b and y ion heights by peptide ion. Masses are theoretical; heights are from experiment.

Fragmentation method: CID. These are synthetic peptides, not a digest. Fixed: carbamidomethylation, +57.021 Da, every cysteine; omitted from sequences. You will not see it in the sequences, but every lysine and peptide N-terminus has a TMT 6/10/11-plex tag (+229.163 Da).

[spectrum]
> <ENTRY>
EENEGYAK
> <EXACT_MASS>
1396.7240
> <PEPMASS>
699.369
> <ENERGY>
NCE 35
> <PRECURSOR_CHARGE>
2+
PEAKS
x:334.202; i:4.0; id:y4 2+,
x:359.213; i:11.0; id:b1,
x:376.276; i:14.0; id:y1,
x:447.313; i:13.0; id:y2,
x:488.255; i:24.0; id:b2,
x:520.267; i:2.0; id:y7 2+,
x:602.298; i:8.0; id:b3,
x:610.376; i:17.0; id:y3,
x:667.398; i:100.0; id:y4,
x:731.341; i:17.0; id:b4,
x:788.362; i:7.0; id:b5,
x:796.440; i:7.0; id:y5,
x:910.483; i:30.0; id:y6,
x:951.426; i:12.0; id:b6,
x:1022.463; i:10.0; id:b7,
x:1039.526; i:14.0; id:y7

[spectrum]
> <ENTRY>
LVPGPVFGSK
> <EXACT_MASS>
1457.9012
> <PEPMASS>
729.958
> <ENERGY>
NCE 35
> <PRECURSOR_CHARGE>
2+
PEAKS
x:343.254; i:27.0; id:b1,
x:376.276; i:2.0; id:y1,
x:442.323; i:47.0; id:b2,
x:463.308; i:1.0; id:y2,
x:509.300; i:4.0; id:y8 2+,
x:520.329; i:6.0; id:y3,
x:558.834; i:5.0; id:y9 2+,
x:596.397; i:2.0; id:b4,
x:667.398; i:7.0; id:y4,
x:792.518; i:2.0; id:b6,
x:863.519; i:5.0; id:y6,
x:920.540; i:5.0; id:y7,
x:939.586; i:2.0; id:b7,
x:1017.593; i:100.0; id:y8,
x:1116.661; i:9.0; id:y9

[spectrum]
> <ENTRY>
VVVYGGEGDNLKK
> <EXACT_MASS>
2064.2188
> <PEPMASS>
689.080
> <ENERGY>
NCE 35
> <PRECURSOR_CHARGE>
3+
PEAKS
x:329.239; i:21.0; id:b1,
x:367.270; i:5.0; id:y2 2+,
x:376.276; i:12.0; id:y1,
x:423.812; i:6.0; id:y3 2+,
x:428.307; i:27.0; id:b2,
x:480.834; i:100.0; id:y4 2+,
x:527.375; i:28.0; id:b3,
x:538.347; i:6.0; id:y5 2+,
x:566.858; i:41.0; id:y6 2+,
x:631.379; i:6.0; id:y7 2+,
x:659.890; i:10.0; id:y8 2+,
x:733.534; i:8.0; id:y2,
x:747.460; i:5.0; id:b5,
x:769.933; i:54.0; id:y10 2+,
x:804.482; i:9.0; id:b6,
x:819.467; i:43.0; id:y11 2+,
x:845.482; i:12.0; id:b12 2+,
x:846.618; i:7.0; id:y3,
x:869.001; i:76.0; id:y12 2+,
x:933.524; i:15.0; id:b7,
x:960.661; i:6.0; id:y4,
x:990.546; i:2.0; id:b8,
x:1105.573; i:36.0; id:b9,
x:1132.709; i:1.0; id:y6,
x:1219.616; i:4.0; id:b10,
x:1332.700; i:2.0; id:b11,
x:1375.795; i:2.0; id:y9,
x:1538.858; i:1.0; id:y10

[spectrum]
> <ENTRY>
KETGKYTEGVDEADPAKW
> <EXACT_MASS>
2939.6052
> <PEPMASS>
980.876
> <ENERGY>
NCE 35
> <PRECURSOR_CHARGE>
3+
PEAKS
x:562.355; i:5.0; id:y2,
x:587.428; i:4.0; id:b1,
x:616.403; i:4.0; id:b5 2+,
x:633.392; i:2.0; id:y3,
x:697.934; i:6.0; id:b6 2+,
x:716.471; i:5.0; id:b2,
x:730.445; i:94.0; id:y4,
x:748.458; i:4.0; id:b7 2+,
x:773.883; i:1.0; id:y12 2+,
x:812.979; i:28.0; id:b8 2+,
x:817.518; i:1.0; id:b3,
x:841.490; i:14.0; id:b9 2+,
x:845.472; i:4.0; id:y5,
x:874.540; i:2.0; id:b4,
x:891.024; i:10.0; id:b10 2+,
x:916.509; i:9.0; id:y6,
x:948.538; i:69.0; id:b11 2+,
x:1013.059; i:14.0; id:b12 2+,
x:1034.044; i:1.0; id:y14 2+,
x:1045.552; i:12.0; id:y7,
x:1048.578; i:10.0; id:b13 2+,
x:1062.554; i:2.0; id:y15 2+,
x:1106.091; i:100.0; id:b14 2+,
x:1113.078; i:5.0; id:y16 2+,
x:1160.578; i:5.0; id:y8,
x:1177.599; i:2.0; id:y17 2+,
x:1190.136; i:3.0; id:b16 2+,
x:1231.798; i:1.0; id:b5,
x:1259.647; i:2.0; id:y9,
x:1316.668; i:7.0; id:y10,
x:1394.861; i:7.0; id:b6,
x:1445.711; i:1.0; id:y11,
x:1495.909; i:2.0; id:b7,
x:1546.759; i:1.0; id:y12,
x:1624.951; i:2.0; id:b8

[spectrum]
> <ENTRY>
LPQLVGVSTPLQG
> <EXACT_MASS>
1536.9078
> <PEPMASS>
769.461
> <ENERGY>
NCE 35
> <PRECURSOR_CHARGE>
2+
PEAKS
x:343.254; i:12.0; id:b1,
x:414.235; i:52.0; id:y4,
x:440.307; i:3.0; id:b2,
x:515.282; i:14.0; id:y5,
x:568.366; i:9.0; id:b3,
x:602.314; i:48.0; id:y6,
x:681.450; i:14.0; id:b4,
x:701.383; i:3.0; id:y7,
x:758.404; i:21.0; id:y8,
x:780.518; i:41.0; id:b5,
x:837.540; i:6.0; id:b6,
x:857.473; i:6.0; id:y9,
x:936.608; i:100.0; id:b7,
x:970.557; i:4.0; id:y10,
x:1023.640; i:17.0; id:b8,
x:1124.688; i:95.0; id:b9,
x:1195.668; i:10.0; id:y12,
x:1334.824; i:7.0; id:b11

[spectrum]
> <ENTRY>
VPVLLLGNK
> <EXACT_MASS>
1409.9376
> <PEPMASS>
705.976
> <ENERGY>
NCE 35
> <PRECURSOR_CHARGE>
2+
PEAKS
x:329.239; i:35.0; id:b1,
x:376.276; i:4.0; id:y1,
x:490.319; i:4.0; id:y2,
x:525.360; i:5.0; id:b3,
x:541.860; i:4.0; id:y8 2+,
x:547.340; i:22.0; id:y3,
x:638.444; i:7.0; id:b4,
x:660.424; i:15.0; id:y4,
x:751.528; i:10.0; id:b5,
x:773.508; i:12.0; id:y5,
x:864.612; i:8.0; id:b6,
x:886.592; i:7.0; id:y6,
x:921.633; i:2.0; id:b7,
x:985.661; i:2.0; id:y7,
x:1035.676; i:2.0; id:b8,
x:1082.714; i:100.0; id:y8

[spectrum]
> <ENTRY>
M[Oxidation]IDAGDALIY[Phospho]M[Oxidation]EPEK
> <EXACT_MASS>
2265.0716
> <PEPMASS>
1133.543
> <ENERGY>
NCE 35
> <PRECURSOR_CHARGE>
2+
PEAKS
x:376.276; i:43.0; id:y1,
x:377.206; i:12.0; id:b1,
x:490.290; i:12.0; id:b2,
x:505.318; i:6.0; id:y2,
x:602.371; i:79.0; id:y3,
x:605.317; i:54.0; id:b3,
x:674.327; i:2.0; id:y8 2+,
x:676.354; i:17.0; id:b4,
x:709.846; i:2.0; id:y9 2+,
x:731.414; i:13.0; id:y4,
x:733.375; i:12.0; id:b5,
x:767.359; i:4.0; id:y10 2+,
x:795.870; i:3.0; id:y11 2+,
x:831.388; i:6.0; id:y12 2+,
x:848.402; i:100.0; id:b6,
x:878.449; i:16.0; id:y5,
x:888.902; i:4.0; id:y13 2+,
x:919.439; i:22.0; id:b7,
x:945.444; i:74.0; id:y14 2+,
x:1032.523; i:33.0; id:b8,
x:1121.479; i:21.0; id:y6,
x:1145.607; i:22.0; id:b9,
x:1234.563; i:13.0; id:y7,
x:1347.647; i:14.0; id:y8,
x:1388.637; i:14.0; id:b10,
x:1418.684; i:84.0; id:y9,
x:1533.711; i:6.0; id:y10,
x:1535.672; i:7.0; id:b11,
x:1590.732; i:7.0; id:y11,
x:1661.770; i:44.0; id:y12,
x:1664.715; i:19.0; id:b12,
x:1761.768; i:2.0; id:b13,
x:1776.797; i:6.0; id:y13,
x:1889.880; i:4.0; id:y14,
x:1890.810; i:11.0; id:b14

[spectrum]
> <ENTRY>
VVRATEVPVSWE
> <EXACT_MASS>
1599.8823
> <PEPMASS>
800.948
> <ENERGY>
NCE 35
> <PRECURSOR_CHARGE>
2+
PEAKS
x:329.239; i:4.0; id:b1,
x:334.140; i:5.0; id:y2,
x:421.172; i:10.0; id:y3,
x:428.307; i:4.0; id:b2,
x:443.271; i:13.0; id:b6 2+,
x:492.806; i:11.0; id:b7 2+,
x:520.240; i:1.0; id:y4,
x:541.332; i:25.0; id:b8 2+,
x:584.408; i:7.0; id:b3,
x:587.299; i:3.0; id:y10 2+,
x:590.866; i:47.0; id:b9 2+,
x:617.293; i:51.0; id:y5,
x:634.382; i:58.0; id:b10 2+,
x:655.445; i:4.0; id:b4,
x:716.361; i:8.0; id:y6,
x:727.422; i:38.0; id:b11 2+,
x:756.493; i:6.0; id:b5,
x:885.536; i:39.0; id:b6,
x:984.604; i:100.0; id:b7,
x:1173.590; i:1.0; id:y10,
x:1180.725; i:26.0; id:b9,
x:1267.757; i:21.0; id:b10,
x:1272.658; i:6.0; id:y11

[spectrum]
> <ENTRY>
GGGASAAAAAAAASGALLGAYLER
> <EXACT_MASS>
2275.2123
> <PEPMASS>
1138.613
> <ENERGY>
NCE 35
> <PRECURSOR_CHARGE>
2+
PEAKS
x:344.213; i:6.0; id:b2,
x:401.235; i:13.1; id:b3,
x:417.246; i:6.0; id:y3,
x:472.272; i:20.2; id:b4,
x:559.304; i:38.1; id:b5,
x:580.309; i:11.9; id:y4,
x:630.341; i:66.7; id:b6,
x:646.354; i:2.4; id:y13 2+,
x:651.346; i:8.3; id:y5,
x:701.378; i:84.5; id:b7,
x:708.367; i:51.2; id:y6,
x:752.910; i:3.6; id:y16 2+,
x:772.415; i:91.7; id:b8,
x:788.428; i:3.6; id:y17 2+,
x:821.452; i:35.7; id:y7,
x:823.947; i:2.4; id:y18 2+,
x:843.452; i:86.9; id:b9,
x:902.981; i:7.1; id:y20 2+,
x:914.489; i:100.0; id:b10,
x:934.536; i:33.3; id:y8,
x:938.500; i:1.2; id:y21 2+,
x:985.526; i:90.5; id:b11,
x:995.521; i:3.6; id:y23 2+,
x:1005.573; i:17.9; id:y9,
x:1056.564; i:82.1; id:b12,
x:1062.594; i:52.4; id:y10,
x:1127.601; i:14.3; id:b13,
x:1149.626; i:48.8; id:y11,
x:1214.633; i:27.4; id:b14,
x:1220.663; i:75.0; id:y12,
x:1271.654; i:11.9; id:b15,
x:1291.700; i:91.7; id:y13,
x:1342.691; i:34.5; id:b16,
x:1362.738; i:97.6; id:y14,
x:1433.775; i:96.4; id:y15,
x:1455.775; i:47.6; id:b17,
x:1504.812; i:78.6; id:y16,
x:1568.859; i:35.7; id:b18,
x:1575.849; i:66.7; id:y17,
x:1625.881; i:10.7; id:b19,
x:1646.886; i:54.8; id:y18,
x:1696.918; i:17.9; id:b20,
x:1717.923; i:25.0; id:y19,
x:1804.955; i:21.4; id:y20,
x:1859.981; i:4.8; id:b21,
x:1875.992; i:2.4; id:y21,
x:1933.014; i:8.3; id:y22,
x:1973.065; i:6.0; id:b22,
x:1990.035; i:7.1; id:y23

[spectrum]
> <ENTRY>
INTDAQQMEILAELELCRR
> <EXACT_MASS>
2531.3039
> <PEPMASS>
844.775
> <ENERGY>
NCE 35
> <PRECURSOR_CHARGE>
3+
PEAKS
x:302.671; i:10.3; id:y4 2+,
x:331.220; i:2.6; id:y2,
x:343.254; i:12.8; id:b1,
x:423.734; i:12.8; id:y6 2+,
x:457.297; i:7.7; id:b2,
x:488.256; i:5.1; id:y7 2+,
x:558.345; i:10.3; id:b3,
x:580.316; i:5.1; id:y9 2+,
x:604.335; i:5.1; id:y4,
x:636.858; i:12.8; id:y10 2+,
x:673.372; i:53.9; id:b4,
x:701.380; i:5.1; id:y11 2+,
x:733.377; i:5.1; id:y5,
x:744.409; i:20.5; id:b5,
x:766.900; i:12.8; id:y12 2+,
x:830.929; i:28.2; id:y13 2+,
x:846.461; i:5.1; id:y6,
x:872.468; i:20.5; id:b6,
x:894.958; i:5.1; id:y14 2+,
x:930.477; i:100.0; id:y15 2+,
x:975.504; i:5.1; id:y7,
x:987.990; i:10.3; id:y16 2+,
x:1000.526; i:23.1; id:b7,
x:1038.514; i:15.4; id:y17 2+,
x:1046.541; i:5.1; id:y8,
x:1095.536; i:53.9; id:y18 2+,
x:1131.567; i:28.2; id:b8,
x:1159.625; i:7.7; id:y9,
x:1179.603; i:38.5; id:b18 2+,
x:1260.609; i:12.8; id:b9,
x:1373.693; i:5.1; id:b10,
x:1401.752; i:5.1; id:y11,
x:1486.777; i:2.6; id:b11,
x:1532.792; i:5.1; id:y12,
x:1686.857; i:2.6; id:b13

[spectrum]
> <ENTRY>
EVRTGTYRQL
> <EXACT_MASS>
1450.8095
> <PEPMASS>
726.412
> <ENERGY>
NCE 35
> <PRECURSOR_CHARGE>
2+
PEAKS
x:260.160; i:1.0; id:y2,
x:359.213; i:12.0; id:b1,
x:386.729; i:1.0; id:b5 2+,
x:416.262; i:1.0; id:y3,
x:458.281; i:3.0; id:b2,
x:497.775; i:3.0; id:y8 2+,
x:518.785; i:2.0; id:b7 2+,
x:547.309; i:100.0; id:y9 2+,
x:579.325; i:4.0; id:y4,
x:596.835; i:52.0; id:b8 2+,
x:614.382; i:12.0; id:b3,
x:660.865; i:45.0; id:b9 2+,
x:680.373; i:4.0; id:y5,
x:715.430; i:2.0; id:b4,
x:737.394; i:4.0; id:y6,
x:838.442; i:10.0; id:y7,
x:994.543; i:1.0; id:y8,
x:1036.562; i:3.0; id:b7,
x:1093.611; i:10.0; id:y9

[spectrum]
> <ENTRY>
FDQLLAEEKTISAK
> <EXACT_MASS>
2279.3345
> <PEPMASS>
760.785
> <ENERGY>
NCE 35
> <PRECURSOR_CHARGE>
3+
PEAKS
x:376.276; i:28.0; id:y1,
x:377.239; i:21.0; id:b1,
x:447.313; i:18.0; id:y2,
x:492.266; i:97.0; id:b2,
x:534.345; i:57.0; id:y3,
x:553.371; i:61.0; id:y6 2+,
x:617.892; i:62.0; id:y7 2+,
x:620.324; i:24.0; id:b3,
x:647.429; i:29.0; id:y4,
x:682.414; i:26.0; id:y8 2+,
x:717.932; i:42.0; id:y9 2+,
x:733.408; i:40.0; id:b4,
x:748.477; i:33.0; id:y5,
x:766.940; i:13.0; id:b9 2+,
x:774.474; i:33.0; id:y10 2+,
x:817.464; i:49.0; id:b10 2+,
x:831.016; i:22.0; id:y11 2+,
x:846.492; i:29.0; id:b5,
x:874.006; i:47.0; id:b11 2+,
x:895.045; i:100.0; id:y12 2+,
x:917.529; i:45.0; id:b6,
x:953.040; i:64.0; id:b13 2+,
x:1046.572; i:27.0; id:b7,
x:1105.734; i:5.0; id:y6,
x:1175.615; i:20.0; id:b8,
x:1234.777; i:2.0; id:y7,
x:1363.820; i:6.0; id:y8,
x:1434.857; i:4.0; id:y9,
x:1633.920; i:2.0; id:b10,
x:1747.004; i:1.0; id:b11

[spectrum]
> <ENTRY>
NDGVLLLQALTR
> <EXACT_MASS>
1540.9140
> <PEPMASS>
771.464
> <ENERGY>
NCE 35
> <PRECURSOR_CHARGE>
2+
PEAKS
x:276.167; i:2.0; id:y2,
x:344.213; i:13.0; id:b1,
x:389.251; i:2.0; id:y3,
x:459.240; i:77.0; id:b2,
x:460.288; i:15.0; id:y4,
x:516.262; i:11.0; id:b3,
x:588.346; i:10.0; id:y5,
x:615.330; i:30.0; id:b4,
x:701.430; i:18.0; id:y6,
x:728.414; i:39.0; id:b5,
x:814.515; i:19.0; id:y7,
x:841.498; i:41.0; id:b6,
x:927.599; i:29.0; id:y8,
x:954.582; i:19.0; id:b7,
x:1026.667; i:5.0; id:y9,
x:1082.641; i:13.0; id:b8,
x:1083.688; i:100.0; id:y10,
x:1153.678; i:10.0; id:b9,
x:1198.715; i:15.0; id:y11,
x:1266.762; i:7.0; id:b10,
x:1367.810; i:7.0; id:b11